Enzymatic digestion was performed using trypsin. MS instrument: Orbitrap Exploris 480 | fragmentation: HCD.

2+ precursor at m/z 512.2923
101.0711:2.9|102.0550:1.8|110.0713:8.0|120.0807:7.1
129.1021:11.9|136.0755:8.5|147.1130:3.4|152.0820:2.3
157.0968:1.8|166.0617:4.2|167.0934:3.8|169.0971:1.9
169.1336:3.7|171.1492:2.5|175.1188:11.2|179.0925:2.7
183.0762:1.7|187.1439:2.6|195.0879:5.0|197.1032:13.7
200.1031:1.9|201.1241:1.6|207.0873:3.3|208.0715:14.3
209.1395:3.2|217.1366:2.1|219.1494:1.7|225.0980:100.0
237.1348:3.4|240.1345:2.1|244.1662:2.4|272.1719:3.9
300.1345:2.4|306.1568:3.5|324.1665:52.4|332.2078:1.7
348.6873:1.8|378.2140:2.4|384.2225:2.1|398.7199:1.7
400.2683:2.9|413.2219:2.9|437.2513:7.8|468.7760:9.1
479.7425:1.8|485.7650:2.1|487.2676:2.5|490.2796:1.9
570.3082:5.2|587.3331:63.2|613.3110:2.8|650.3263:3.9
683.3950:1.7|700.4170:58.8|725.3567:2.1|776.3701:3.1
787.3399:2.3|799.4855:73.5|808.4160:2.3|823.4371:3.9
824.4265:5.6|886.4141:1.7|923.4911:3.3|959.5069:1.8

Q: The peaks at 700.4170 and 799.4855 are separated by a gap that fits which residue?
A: The observed gap, 99.0685, agrees with the residue mass of valine (V), 99.0684.

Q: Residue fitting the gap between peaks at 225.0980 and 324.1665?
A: The residue matching the gap of 99.0685 is valine (V), residue mass 99.0684.

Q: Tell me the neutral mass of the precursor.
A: 1022.570 Da, where the mass equals 2 times (m/z − 1.00728).

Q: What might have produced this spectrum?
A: SHVLPAMIR (0.99)

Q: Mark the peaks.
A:
| m/z | ion |
|---|---|
| 175.1188 | y1 |
| 490.2796 | y4 |
| 587.3331 | y5 |
| 700.4170 | y6 |
| 799.4855 | y7 |
| 468.7760 | y8 2+ |
| 225.0980 | b2 |
| 324.1665 | b3 |
| 437.2513 | b4 |
| 570.3082 | y5-NH3 |
| 683.3950 | y6-NH3 |
| 207.0873 | b2-H2O |
| 306.1568 | b3-H2O |
| 197.1032 | a2 |
| 169.0971 | internal PA |
| 209.1395 | internal HV-CO |
| 237.1348 | internal HV |
| 413.2219 | internal LPAM |
| 110.0713 | Imm-H |

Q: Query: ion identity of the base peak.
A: At m/z 225.0980: b2, corresponding to the first 2 residues (SH), charge 1+.